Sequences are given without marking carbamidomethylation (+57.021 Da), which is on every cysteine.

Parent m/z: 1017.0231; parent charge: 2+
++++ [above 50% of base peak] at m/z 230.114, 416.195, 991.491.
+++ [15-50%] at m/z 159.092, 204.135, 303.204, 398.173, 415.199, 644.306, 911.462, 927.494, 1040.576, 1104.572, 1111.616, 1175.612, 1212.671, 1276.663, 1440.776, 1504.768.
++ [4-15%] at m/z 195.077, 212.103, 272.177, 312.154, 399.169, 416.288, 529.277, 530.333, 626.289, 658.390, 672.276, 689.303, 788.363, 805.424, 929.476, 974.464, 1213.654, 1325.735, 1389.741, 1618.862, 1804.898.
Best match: TQWLDLTALGEM[Oxidation]QNLVGK
Conf.: secure
Mods: oxidation on M12 | Monoisotopic mass: 2032.0299 Da | Mass error: +0.8 ppm | Explained intensity: 83% | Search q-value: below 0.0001 | From protein: Uncharacterized protein (FUG_LOCUS114612, A0A2H3FQQ5) | Residues: 86-103 | Measured neutral mass: 2032.032 Da | Order not shown by the fragments: T1-Q2, G10-E11, G17-K18
Peak annotations: 159.092 immonium W, 204.135 y2, 212.103 b2-18, 230.114 b2, 303.204 y3, 399.169 b3-17, 415.199 internal-WLD, 416.195 b3, 416.288 y4, 529.277 b4, 530.333 y5, 626.289 b5-18, 644.306 b5, 658.390 y6, 805.424 y7, 911.462 b8-18, 927.494 y9-64, 929.476 b8, 974.464 y9-17, 991.491 y9, 1040.576 y10-64, 1104.572 y10, 1111.616 y11-64, 1175.612 y11, 1276.663 y12, 1389.741 y13, 1440.776 y14-64, 1504.768 y14

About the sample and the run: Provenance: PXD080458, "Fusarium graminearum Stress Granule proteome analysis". Biological source: Fusarium graminearum. The sample: extract: stress granule-enriched fraction. The protease here was trypsin. The mass spectrometer was Q Exactive.